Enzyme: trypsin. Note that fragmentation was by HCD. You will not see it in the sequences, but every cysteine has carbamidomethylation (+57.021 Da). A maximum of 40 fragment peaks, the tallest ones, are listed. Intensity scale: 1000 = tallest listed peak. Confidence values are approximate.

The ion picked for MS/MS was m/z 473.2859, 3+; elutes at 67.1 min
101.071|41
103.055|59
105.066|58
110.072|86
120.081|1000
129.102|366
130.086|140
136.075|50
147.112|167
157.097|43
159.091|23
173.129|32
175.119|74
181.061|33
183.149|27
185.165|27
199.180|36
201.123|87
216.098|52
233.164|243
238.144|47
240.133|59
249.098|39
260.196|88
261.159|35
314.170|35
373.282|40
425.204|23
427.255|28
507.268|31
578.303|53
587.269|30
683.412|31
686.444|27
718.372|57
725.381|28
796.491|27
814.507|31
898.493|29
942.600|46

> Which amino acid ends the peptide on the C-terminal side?
K, that is, lysine.

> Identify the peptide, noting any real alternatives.
FLSQKQDVVLIK (0.99)

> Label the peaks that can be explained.
F immonium 120.081
y_1-H2O 129.102
a_2 233.164
y_1 147.112
y_1-NH3 130.086
y_2 260.196
int. LS 201.123
int. SQ 216.098
y_8 942.600
Q immonium 101.071
y_3 373.282
int. DVV 314.170
b_2 261.159
int. LS-CO 173.129
y_7 814.507
int. DVVL 427.255
y_6 686.444
y_7-H2O 796.491

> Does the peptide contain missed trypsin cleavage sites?
1 found, after K5.

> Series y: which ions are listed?
y1, y2, y3, y6, y7 and y8.

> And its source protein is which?
Microtubule-actin cross-linking factor 1, isoforms 6/7 (MACF1, O94854), residues 2638 to 2649.

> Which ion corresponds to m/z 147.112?
m/z: 147.112 | Ion: y_1 | Description: the last residue (K), charge 1+